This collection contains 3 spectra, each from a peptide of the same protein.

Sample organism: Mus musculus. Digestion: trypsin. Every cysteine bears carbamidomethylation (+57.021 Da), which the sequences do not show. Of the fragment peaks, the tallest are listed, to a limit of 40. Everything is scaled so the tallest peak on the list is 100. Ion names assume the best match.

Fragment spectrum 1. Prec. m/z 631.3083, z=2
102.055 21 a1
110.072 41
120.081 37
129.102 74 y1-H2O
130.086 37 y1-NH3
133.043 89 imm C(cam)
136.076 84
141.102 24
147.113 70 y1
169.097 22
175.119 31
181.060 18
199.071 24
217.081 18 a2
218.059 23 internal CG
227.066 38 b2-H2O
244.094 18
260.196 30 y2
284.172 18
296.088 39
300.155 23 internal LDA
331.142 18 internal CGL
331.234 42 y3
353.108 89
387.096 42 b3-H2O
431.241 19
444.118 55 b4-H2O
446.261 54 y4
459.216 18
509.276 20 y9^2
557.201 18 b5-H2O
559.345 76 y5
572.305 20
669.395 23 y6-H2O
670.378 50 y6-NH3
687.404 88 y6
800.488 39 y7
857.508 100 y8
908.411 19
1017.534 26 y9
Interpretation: EDCGLQLDALK - 99%

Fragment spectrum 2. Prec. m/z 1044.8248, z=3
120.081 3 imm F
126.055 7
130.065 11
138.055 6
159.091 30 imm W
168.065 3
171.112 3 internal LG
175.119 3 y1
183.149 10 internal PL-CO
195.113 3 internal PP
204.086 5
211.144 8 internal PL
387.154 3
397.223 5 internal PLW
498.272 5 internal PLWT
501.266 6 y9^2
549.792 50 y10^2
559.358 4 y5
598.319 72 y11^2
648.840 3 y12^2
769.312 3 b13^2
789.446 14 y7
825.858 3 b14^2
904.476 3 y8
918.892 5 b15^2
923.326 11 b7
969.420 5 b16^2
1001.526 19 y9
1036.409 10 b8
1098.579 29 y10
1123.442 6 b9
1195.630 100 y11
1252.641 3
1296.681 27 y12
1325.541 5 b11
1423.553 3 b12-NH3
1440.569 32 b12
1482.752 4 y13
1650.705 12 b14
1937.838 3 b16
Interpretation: DRDFCNDLSTTDPLWTPPPDTELGTLR - 99%

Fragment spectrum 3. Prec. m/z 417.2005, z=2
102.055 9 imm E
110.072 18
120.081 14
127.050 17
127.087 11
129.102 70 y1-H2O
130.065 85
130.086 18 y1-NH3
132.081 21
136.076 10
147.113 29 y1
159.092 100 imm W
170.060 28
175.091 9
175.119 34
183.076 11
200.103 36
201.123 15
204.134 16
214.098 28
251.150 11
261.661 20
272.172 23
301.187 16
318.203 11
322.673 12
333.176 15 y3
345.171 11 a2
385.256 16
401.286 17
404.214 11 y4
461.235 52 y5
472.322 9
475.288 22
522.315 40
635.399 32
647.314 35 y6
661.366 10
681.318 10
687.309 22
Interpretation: WWGAGEK - 99%

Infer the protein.
CD177 antigen (Cd177, Q8R2S8).

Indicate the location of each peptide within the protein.
WWGAGEK (42-48), DRDFCNDLSTTDPLWTPPPDTELGTLR (295-321), EDCGLQLDALK (391-401).

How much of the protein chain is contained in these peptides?
45 of the 817 residues, or 6%.